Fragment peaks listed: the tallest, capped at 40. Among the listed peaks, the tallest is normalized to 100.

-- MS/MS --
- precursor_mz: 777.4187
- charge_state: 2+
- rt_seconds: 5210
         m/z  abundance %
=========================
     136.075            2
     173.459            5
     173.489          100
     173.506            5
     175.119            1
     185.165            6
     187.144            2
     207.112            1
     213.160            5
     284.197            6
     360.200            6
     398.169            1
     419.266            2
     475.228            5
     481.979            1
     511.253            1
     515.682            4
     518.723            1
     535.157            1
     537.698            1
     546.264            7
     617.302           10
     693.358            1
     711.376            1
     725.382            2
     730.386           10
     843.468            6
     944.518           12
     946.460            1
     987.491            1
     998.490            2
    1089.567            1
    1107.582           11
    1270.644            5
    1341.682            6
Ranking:
- LVAYYTLIAAN(+0.98)GQR 99%
PTMs: deamidation on N11
Molecular formula: C71H112N18O21
Monoisotopic mass: 1552.8249 Da
Cleavages seen: 11 of 13
Observed mass: 1552.823 Da
Order not fixed by the main ion series: L1-V2, G12-Q13
Marked peaks:
136.075	imm Y
175.119	y1
185.165	a2
213.160	b2
284.197	b3
360.200	y3
398.169	internal AYY
475.228	y4
546.264	y5
617.302	y6
693.358	b6-H2O
711.376	b6
730.386	y7
843.468	y8
944.518	y9
1089.567	y10-H2O
1107.582	y10
1270.644	y11
1341.682	y12

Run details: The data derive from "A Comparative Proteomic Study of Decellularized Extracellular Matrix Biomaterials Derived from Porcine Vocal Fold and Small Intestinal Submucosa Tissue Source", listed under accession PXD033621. Taxon: Sus scrofa. Sample details: material: vocal fold; treatment: native (not decellularized). Cleavage enzyme: trypsin. Instrument: Orbitrap Fusion.